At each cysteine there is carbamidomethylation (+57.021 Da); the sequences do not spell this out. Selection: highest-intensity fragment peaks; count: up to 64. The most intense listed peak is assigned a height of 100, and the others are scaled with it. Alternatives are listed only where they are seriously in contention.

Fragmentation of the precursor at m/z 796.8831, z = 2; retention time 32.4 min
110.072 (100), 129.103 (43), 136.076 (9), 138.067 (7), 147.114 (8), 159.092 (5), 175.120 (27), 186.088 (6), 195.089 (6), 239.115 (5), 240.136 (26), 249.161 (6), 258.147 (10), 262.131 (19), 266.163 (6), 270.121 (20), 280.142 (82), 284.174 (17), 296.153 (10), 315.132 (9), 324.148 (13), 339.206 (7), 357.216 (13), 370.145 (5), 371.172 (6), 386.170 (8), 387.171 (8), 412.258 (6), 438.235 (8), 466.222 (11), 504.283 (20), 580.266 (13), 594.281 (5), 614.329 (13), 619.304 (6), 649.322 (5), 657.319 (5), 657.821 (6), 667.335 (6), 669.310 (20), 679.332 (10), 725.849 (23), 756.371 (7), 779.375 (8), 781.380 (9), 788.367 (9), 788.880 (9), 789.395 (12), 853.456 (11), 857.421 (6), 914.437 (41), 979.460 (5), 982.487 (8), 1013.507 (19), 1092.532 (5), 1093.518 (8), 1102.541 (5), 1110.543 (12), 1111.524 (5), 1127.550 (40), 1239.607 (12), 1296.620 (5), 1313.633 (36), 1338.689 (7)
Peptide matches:
  AAHWNVGTHDTVER, probability 0.99
PTMs: none | Molecular formula: C68H101N23O22 | Calculated mass: 1591.7492 Da | Cleavages seen: 10 of 13 | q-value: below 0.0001 | Source protein: Ion-transporting P-type ATPase (SPF1, Q59Q34) | Residues: 551-564
Ions assigned: 110.07 -> H immonium; 280.14 -> b3; 914.44 -> y8; 1127.55 -> y10; 1313.63 -> y11; 175.12 -> y1; 240.14 -> internal VGT-H2O; 725.85 -> y12++; 504.28 -> y4; 1013.51 -> y9; 262.13 -> b3-H2O; 324.15 -> internal HW; 580.27 -> b5; 466.22 -> b4; 258.15 -> internal VGT; 296.15 -> internal HW-CO; 679.33 -> b6; 788.37 -> parent-NH3++; 756.37 -> y6; 619.30 -> y5; 857.42 -> y7; 657.82 -> y11++ M+1; 159.09 -> W immonium; 239.12 -> internal TH; 657.32 -> y11++

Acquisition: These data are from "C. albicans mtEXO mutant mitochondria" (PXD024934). Taxon: Candida albicans. Sample conditions: material: isolated mitochondria; extract: FASP trypsin digest. Proteins were cut into peptides with trypsin. Fragmentation was carried out by HCD, with LTQ Orbitrap Elite as the instrument.